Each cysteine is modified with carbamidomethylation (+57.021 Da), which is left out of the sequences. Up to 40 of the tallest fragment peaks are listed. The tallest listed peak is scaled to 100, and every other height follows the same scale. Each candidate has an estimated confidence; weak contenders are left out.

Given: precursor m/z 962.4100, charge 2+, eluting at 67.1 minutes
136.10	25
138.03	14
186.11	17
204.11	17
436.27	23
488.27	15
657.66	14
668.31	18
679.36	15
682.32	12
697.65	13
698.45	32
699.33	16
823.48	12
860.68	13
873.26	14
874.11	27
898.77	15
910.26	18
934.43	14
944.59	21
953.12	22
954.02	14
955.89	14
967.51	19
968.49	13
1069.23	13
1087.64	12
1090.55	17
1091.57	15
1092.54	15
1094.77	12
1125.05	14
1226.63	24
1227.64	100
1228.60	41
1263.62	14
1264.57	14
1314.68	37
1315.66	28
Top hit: GQSSSYSPYGSGSGWSSSR - high
Precursor mass error: +1.2 ppm
Share of listed intensity explained: 41%
Bond coverage: 6 of 18
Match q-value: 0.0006
Protein match: Hornerin (HRNR, Q86YZ3)
Organism: Homo sapiens
Order not shown by the fragments: G1-Q2, S3-Y6, P8-Y9, G10-S11, G12-W15, S16-R19
Fragment ions: 136.10: imm(Y); 186.11: b2; 436.27: y4; 679.36: y6 or b7-H2O; 823.48: y8; 967.51: y10; 968.49: y10 M+1; 1227.64: y12; 1228.60: y12 M+1; 1314.68: y13; 1315.66: y13 M+1

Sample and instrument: The sample comes from Homo sapiens. Experimental condition: material: neuron-derived exosomes from blood plasma; clinical group: Parkinson disease; extract: L1CAM immunocapture, S-trap tryptic digest. The enzyme used for digestion was trypsin. Setup: Orbitrap Fusion, HCD. Expect fragment mass errors of up to 0.5 m/z.